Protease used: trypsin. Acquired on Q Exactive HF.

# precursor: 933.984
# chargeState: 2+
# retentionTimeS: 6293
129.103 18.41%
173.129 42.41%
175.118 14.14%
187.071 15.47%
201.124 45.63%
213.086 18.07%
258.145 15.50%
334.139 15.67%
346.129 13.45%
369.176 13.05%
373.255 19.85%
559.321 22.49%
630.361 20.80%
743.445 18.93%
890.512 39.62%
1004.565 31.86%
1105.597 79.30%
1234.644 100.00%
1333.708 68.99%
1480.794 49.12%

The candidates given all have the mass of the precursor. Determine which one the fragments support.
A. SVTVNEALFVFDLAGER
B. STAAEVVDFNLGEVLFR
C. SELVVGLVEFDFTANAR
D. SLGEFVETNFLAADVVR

D

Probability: 0.99
Peak identities:
ion	m/z
y1	175.118
y3	373.255
y5	559.321
y6	630.361
y7	743.445
y8	890.512
y9	1004.565
y10	1105.597
y11	1234.644
y12	1333.708
y13	1480.794
b2	201.124
b3	258.145
b4-H2O	369.176
a2	173.129
int GE	187.071
int GEF	334.139